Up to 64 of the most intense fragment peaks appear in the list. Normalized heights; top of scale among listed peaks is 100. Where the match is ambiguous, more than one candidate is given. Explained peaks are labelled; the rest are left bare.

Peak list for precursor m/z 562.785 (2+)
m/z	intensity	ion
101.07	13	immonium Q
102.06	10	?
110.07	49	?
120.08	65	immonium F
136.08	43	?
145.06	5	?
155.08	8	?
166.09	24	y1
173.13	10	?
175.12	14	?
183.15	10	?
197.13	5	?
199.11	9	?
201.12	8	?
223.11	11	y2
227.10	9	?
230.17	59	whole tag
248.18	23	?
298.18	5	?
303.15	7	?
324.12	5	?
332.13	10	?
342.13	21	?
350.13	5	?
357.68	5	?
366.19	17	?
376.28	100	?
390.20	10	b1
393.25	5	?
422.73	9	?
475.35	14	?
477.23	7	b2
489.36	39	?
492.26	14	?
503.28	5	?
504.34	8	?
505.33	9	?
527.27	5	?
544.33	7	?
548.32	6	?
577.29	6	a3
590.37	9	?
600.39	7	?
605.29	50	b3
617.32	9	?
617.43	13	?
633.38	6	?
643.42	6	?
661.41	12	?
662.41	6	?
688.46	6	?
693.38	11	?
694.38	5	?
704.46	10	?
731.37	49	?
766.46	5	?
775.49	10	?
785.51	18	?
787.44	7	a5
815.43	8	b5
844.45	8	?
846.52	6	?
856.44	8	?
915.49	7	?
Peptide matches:
* [TMT6plex]-C[Carbamidomethyl]SQPLSGF, probability 70%
* something else, probability 30%
Observed mass: 1123.555 Da

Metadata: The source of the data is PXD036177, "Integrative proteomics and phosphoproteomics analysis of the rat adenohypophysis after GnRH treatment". The sample is from Rattus norvegicus. Recorded for this sample: material: adenohypophysis; multiplexed conditions: negative control and GnRH (gonadorelin) treated. Proteolytic enzyme: trypsin. Run on Q Exactive HF, fragmented with HCD.